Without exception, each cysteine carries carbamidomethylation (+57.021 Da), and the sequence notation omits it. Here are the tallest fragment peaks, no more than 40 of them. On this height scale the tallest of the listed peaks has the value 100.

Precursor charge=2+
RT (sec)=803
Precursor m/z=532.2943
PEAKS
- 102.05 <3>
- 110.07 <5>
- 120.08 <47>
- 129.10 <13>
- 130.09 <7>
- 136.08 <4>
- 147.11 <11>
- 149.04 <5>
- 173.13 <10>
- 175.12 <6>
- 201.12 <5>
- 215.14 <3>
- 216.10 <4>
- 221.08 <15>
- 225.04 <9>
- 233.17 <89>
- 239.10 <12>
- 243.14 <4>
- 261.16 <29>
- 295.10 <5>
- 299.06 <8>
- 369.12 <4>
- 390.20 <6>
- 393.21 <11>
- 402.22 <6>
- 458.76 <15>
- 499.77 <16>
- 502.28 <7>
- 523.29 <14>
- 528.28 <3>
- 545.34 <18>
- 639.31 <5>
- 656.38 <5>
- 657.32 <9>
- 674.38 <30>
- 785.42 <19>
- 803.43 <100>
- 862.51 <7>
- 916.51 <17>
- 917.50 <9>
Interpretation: FLEEGNKVK [high, 99%]
Mass error: +2.9 ppm; Intensity explained: 75%; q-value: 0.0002; Observed mass: 1062.574 Da
Assigned peaks:
imm(E) 102.05
imm(F) 120.08
y1-H2O+ 129.10
y1-NH3+ 130.09
y1+ 147.11
int(LE-CO) 215.14
a2+ 233.17
int(LE) 243.14
b2+ 261.16
b3+ 390.20
y7-H2O++ 393.21
y7++ 402.22
y8++ 458.76
precursor-H2O++ 523.29
y5+ 545.34
y6-H2O+ 656.38
y6+ 674.38
y7-H2O+ 785.42
y7+ 803.43
y8+ 916.51

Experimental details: Organism of origin: Vibrio cholerae O1 biovar El Tor str. N16961. Cells lysed by French Press, membranes pelleted by ultracentrifugation, SDS-PAGE gel cut into 10 bands, in-gel trypsin digestion, nanoLC-MS/MS on Orbitrap Fusion Lumos, data-dependent acquisition. Experimental condition: strain: N16961; material: membrane fraction; fraction: gel band 10. Enzyme: trypsin. Source instrument: Orbitrap Fusion Lumos.